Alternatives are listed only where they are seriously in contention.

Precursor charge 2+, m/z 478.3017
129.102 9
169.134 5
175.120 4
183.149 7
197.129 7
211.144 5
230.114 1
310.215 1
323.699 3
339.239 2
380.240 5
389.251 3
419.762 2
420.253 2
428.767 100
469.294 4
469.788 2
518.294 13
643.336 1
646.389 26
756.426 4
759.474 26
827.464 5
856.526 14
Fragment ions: [(175.120, "y1"), (389.251, "y3"), (518.294, "y4"), (646.389, "y5"), (323.699, "y5(2+)"), (759.474, "y6"), (380.240, "y6(2+)"), (856.526, "y7"), (428.767, "y7(2+)"), (197.129, "b2"), (310.215, "b3"), (419.762, "y7-H2O(2+)"), (420.253, "y7-NH3(2+)"), (211.144, "b4-NH3(2+)"), (169.134, "a2"), (469.294, "precursor-H2O(2+)"), (469.788, "precursor-NH3(2+)"), (339.239, "internal-PLK")]
Call: VPLKETIR
ID confidence: 0.99
Other possibilities: -
PTMs: none | Formula: C43H78N12O12 | Precursor error: +2.8 ppm | Intensity explained: 89% | Measured neutral mass: 954.589 Da | Cleavage: one end was not made by the enzyme | Residues whose order the peaks leave open: T6-I7

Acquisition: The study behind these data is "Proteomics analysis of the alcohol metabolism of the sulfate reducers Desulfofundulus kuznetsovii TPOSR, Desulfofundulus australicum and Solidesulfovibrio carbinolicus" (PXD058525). The sample: organism: Desulfofundulus kuznetsovii; strain: TPOSR; material: cells; genotype: wild type; treatment: electron donor: lactate (control); dose: 20 mM; time: mid-exponential phase; setting: 55 °C. Digest: trypsin. MS2 spectra: HCD, acquired on Orbitrap Exploris 480.